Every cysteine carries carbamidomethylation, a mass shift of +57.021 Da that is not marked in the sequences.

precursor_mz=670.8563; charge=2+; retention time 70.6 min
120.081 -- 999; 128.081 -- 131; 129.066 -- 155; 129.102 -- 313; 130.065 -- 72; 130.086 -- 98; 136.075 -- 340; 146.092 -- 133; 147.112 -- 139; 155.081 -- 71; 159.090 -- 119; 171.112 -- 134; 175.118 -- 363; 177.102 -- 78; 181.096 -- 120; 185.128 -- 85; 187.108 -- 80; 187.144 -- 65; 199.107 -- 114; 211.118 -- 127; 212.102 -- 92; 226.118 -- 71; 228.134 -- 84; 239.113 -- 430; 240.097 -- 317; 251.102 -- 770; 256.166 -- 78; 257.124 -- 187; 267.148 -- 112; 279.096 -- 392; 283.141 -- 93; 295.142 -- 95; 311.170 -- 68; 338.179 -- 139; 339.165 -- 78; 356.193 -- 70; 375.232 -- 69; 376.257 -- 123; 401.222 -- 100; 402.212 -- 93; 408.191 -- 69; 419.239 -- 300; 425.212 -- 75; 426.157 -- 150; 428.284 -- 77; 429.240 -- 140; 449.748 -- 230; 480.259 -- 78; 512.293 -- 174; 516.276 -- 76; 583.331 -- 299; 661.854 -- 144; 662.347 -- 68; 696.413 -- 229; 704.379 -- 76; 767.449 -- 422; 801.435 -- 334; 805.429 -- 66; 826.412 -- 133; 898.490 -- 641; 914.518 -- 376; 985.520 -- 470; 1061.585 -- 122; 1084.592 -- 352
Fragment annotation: imm. F (120.081); y7 (898.490); y8 (985.520); b2-H2O (239.113); y1 (175.118); y9 (1084.592); y6 (801.435); b2-NH3 (240.097); y3 (419.239); y7 2+ (449.748); b2 (257.124); precursor-H2O 2+ (661.854); b3-H2O (338.179); imm. W (159.090); y6 2+ (401.222); y3-NH3 (402.212); internal QV (228.134); internal VS (187.108); b3-NH3 (339.165); internal PPWV (480.259); y5 (704.379); b4-H2O (425.212); b3 (356.193); precursor-NH3 2+ (662.347)
Rank 1: QQVSPPWVPFR, secure, 99%
Mods: none | Explained intensity: 47% | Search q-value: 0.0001 | Taxon: Mus musculus | Neutral mass: 1339.698 Da

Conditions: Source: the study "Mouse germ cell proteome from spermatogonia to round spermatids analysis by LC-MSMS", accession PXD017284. Species sampled: Mus musculus. Conditions of this sample: material: male germ cells; fraction: fraction 5. Proteins were subjected to digestion with trypsin. The instrument was Q Exactive HF, and the fragmentation method was HCD.